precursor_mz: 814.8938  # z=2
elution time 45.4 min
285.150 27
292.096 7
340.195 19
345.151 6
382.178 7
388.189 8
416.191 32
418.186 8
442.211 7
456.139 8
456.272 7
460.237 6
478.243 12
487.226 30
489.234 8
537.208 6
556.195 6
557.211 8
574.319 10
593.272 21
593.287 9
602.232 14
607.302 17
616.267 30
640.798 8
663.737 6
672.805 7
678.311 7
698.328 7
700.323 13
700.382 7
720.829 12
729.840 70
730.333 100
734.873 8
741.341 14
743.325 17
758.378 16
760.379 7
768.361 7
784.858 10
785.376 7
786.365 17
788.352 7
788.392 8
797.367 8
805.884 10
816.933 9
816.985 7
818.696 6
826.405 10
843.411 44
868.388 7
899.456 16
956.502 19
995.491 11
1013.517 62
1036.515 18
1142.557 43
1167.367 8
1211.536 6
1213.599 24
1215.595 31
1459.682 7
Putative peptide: AVNMAEGIIHDTETK (confidence 99%)
PTMs: none; Formula: C68H113N19O25S; Theoretical neutral mass: 1627.7876 Da; Error: -8.9 ppm; Matched intensity: 63%; Backbone bonds with an ion: 10 of 14; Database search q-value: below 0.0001
Annotated peaks:
285.150 27 b3+
292.096 7 unassigned
340.195 19 unassigned
345.151 6 unassigned
382.178 7 unassigned
388.189 8 unassigned
416.191 32 b4+
418.186 8 unassigned
442.211 7 unassigned
456.139 8 unassigned
456.272 7 unassigned
460.237 6 y4-H2O+
478.243 12 y4+
487.226 30 b5+
489.234 8 unassigned
537.208 6 unassigned
556.195 6 unassigned
557.211 8 unassigned
574.319 10 unassigned
593.272 21 y5+
593.287 9 unassigned
602.232 14 unassigned
607.302 17 y11++
616.267 30 b6+
640.798 8 unassigned
663.737 6 unassigned
672.805 7 unassigned
678.311 7 unassigned
698.328 7 unassigned
700.323 13 unassigned
700.382 7 unassigned
720.829 12 y13-H2O++
729.840 70 y13++
730.333 100 y6+
734.873 8 unassigned
741.341 14 unassigned
743.325 17 unassigned
758.378 16 a8+
760.379 7 unassigned
768.361 7 b8-H2O+
784.858 10 unassigned
785.376 7 unassigned
786.365 17 b8+
788.352 7 unassigned
788.392 8 unassigned
797.367 8 unassigned
805.884 10 parent-H2O++
816.933 9 unassigned
816.985 7 unassigned
818.696 6 unassigned
826.405 10 unassigned
843.411 44 y7+
868.388 7 unassigned
899.456 16 b9+
956.502 19 y8+
995.491 11 unassigned
1013.517 62 y9+
1036.515 18 b10+
1142.557 43 y10+
1167.367 8 unassigned
1211.536 6 unassigned
1213.599 24 y11+
1215.595 31 unassigned
1459.682 7 unassigned

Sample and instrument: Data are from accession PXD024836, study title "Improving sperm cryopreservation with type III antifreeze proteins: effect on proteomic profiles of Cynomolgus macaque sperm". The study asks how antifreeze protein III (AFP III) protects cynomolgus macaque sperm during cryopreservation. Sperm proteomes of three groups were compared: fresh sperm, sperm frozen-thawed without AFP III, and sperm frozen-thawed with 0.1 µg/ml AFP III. The proteins were cleaved with trypsin. Which instrument? timsTOF Pro.